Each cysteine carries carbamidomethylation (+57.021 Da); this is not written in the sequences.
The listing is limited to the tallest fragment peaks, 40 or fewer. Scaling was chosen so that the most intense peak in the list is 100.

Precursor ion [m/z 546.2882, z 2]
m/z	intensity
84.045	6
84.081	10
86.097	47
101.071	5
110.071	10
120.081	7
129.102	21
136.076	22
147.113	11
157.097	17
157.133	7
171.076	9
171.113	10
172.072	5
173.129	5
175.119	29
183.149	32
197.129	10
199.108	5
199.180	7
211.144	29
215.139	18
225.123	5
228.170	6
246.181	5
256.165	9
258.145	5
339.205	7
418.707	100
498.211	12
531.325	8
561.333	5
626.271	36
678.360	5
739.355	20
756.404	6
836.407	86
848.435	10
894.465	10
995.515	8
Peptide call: VGVPLQYCR (prob. 99%)
Precursor mass error: +2.3 ppm
Intensity explained: 73%
Cleavages seen: 6 of 8
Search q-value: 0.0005
From protein: Ig-like domain-containing protein (PSYICH_LOCUS14479, A0A9P0D8U2)
Residues: 27-35
Order not fixed by the main ion series: V1-G2, Y7-C8
Annotated peaks: 418.707: y6++; 836.407: y6+; 86.097: immonium L/I; 626.271: y4+; 183.149: PL-CO internal; 175.119: y1+; 211.144: PL internal; 136.076: immonium Y; 129.102: a2+; 739.355: y5+; 157.097: b2+; 498.211: y3+; 197.129: VP internal; 256.165: b3+; 84.045: immonium Q-NH3; 228.170: a3+; 101.071: immonium Q

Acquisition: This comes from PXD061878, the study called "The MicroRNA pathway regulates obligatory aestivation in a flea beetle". Species sampled: Psylliodes chrysocephalus. Sample conditions: material: whole body, adult females (pool of 4). Peptides were produced with trypsin as the protease. Acquired on Q Exactive with HCD.